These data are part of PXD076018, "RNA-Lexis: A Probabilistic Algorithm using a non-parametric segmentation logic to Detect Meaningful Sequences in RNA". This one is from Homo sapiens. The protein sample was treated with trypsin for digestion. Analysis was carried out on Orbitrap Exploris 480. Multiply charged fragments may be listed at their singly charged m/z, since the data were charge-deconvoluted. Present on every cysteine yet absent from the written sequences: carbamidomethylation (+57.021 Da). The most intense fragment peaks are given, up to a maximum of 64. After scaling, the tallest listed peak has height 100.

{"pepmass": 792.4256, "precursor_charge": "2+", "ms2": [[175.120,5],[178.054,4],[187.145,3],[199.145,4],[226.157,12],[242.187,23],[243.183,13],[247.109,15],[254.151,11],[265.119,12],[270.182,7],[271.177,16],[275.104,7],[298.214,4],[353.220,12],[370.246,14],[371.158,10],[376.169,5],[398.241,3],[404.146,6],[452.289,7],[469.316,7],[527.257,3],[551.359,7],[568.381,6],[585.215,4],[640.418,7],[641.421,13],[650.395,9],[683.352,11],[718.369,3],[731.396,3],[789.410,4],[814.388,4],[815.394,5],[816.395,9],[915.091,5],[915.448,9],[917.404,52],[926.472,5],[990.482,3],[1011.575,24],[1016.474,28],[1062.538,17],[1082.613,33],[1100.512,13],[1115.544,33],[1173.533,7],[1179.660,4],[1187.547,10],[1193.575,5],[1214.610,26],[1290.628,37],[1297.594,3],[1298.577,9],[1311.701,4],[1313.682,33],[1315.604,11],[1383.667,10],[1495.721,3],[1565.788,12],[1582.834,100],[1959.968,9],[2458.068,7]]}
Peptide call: K[Carbamyl]VVVVVPNEEDWK 40%
Fragment assignments:
243.183	a(2)
254.151	b(2)-NH3
271.177	b(2)
298.214	internal VVV
353.220	b(3)-NH3
370.246	b(3)
452.289	b(4)-NH3
469.316	b(4)
551.359	b(5)-NH3
568.381	b(5)
585.215	internal PNEED
917.404	y(7)
1016.474	y(8)
1115.544	y(9)
1214.610	y(10)
1313.682	y(11)